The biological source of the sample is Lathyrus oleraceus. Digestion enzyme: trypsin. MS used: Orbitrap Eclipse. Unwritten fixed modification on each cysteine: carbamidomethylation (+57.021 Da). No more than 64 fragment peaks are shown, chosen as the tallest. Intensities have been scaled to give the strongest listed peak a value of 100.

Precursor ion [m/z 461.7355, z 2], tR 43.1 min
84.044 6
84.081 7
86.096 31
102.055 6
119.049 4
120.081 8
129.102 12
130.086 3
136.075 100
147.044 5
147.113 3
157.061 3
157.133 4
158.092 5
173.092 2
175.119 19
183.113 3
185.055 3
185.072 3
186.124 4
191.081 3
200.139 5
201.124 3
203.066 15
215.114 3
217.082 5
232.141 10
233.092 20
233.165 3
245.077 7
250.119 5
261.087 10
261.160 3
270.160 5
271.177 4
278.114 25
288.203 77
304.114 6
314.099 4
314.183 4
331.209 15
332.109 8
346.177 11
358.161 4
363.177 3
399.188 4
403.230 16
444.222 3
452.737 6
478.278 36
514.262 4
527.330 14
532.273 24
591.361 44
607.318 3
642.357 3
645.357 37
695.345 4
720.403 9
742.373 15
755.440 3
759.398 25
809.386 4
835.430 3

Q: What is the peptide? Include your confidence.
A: YNIEDIR
Match confidence: high

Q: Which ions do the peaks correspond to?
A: 84.04 -> imm. E-H2O, 86.10 -> imm. L/I, 102.06 -> imm. E, 136.08 -> imm. Y, 158.09 -> y1-NH3, 175.12 -> y1, 217.08 -> ED-CO internal, 245.08 -> ED internal, 250.12 -> a2, 261.09 -> b2-NH3, 271.18 -> y2-NH3, 278.11 -> b2, 288.20 -> y2, 358.16 -> IED internal, 403.23 -> y3, 514.26 -> y4-H2O, 532.27 -> y4, 645.36 -> y5, 742.37 -> y6-NH3, 759.40 -> y6

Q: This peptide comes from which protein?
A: Mitochondrial 3'-tRNA processing endonuclease Trz2 (KIW84_020900, A0A9D4YBZ9, Pisum sativum), residues 328 to 334.

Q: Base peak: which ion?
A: The signal at m/z 136.075 is annotated imm. Y: the immonium ion of tyrosine.